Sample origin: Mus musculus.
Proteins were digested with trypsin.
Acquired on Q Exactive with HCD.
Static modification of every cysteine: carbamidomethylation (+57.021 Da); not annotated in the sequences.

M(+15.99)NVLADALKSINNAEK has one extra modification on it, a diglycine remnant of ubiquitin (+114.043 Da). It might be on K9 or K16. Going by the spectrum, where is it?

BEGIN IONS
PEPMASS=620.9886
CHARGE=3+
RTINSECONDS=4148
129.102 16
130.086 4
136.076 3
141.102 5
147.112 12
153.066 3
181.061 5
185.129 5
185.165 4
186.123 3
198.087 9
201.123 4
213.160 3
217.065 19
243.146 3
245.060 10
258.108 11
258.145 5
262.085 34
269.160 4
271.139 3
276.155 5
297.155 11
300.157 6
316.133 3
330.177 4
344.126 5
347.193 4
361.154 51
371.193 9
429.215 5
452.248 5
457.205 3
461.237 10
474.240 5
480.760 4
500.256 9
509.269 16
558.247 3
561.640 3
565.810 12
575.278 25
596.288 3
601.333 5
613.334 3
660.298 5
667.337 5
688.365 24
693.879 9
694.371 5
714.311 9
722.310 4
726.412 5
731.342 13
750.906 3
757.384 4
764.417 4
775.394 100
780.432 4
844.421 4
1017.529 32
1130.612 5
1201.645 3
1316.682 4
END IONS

Assigned site K9: M(+15.99)NVLADALK(+114.04)SINNAEK. When tested against y1 at 147.112, y6 at 688.365 and y7 at 775.394, the placement at K9 holds and the placement at K16 does not.

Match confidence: almost certain
Annotation: y1 = 147.112 | y2 = 276.155 | y3 = 347.193 | y4 = 461.237 | y5 = 575.278 | y6 = 688.365 | y7 = 775.394 | y8 = 1017.529 | y8++ = 509.269 | y9 = 1130.612 | y9++ = 565.810 | y10 = 1201.645 | y10++ = 601.333 | y11 = 1316.682 | y12++ = 694.371 | y13++ = 750.906 | b2 = 262.085 | b3 = 361.154 | b4 = 474.240 | b6 = 660.298 | b7 = 731.342 | b8 = 844.421 | y1-H2O = 129.102 | y1-NH3 = 130.086 | y2-H2O = 258.145 | y5-NH3 = 558.247 | y7-H2O = 757.384 | y8-H2O++ = 500.256 | b2-CH4SO = 198.087 | b2-NH3 = 245.060 | b3-CH4SO = 297.155 | b3-NH3 = 344.126 | b4-NH3 = 457.205 | b7-CH4SO = 667.337 | b7-NH3 = 714.311 | internal LA = 185.129 | internal VL-CO = 185.165 | internal SI = 201.123 | internal VL = 213.160 | internal ADA = 258.108 | internal LAD = 300.157 | internal K(+114.04)S = 330.177 | internal LADA = 371.193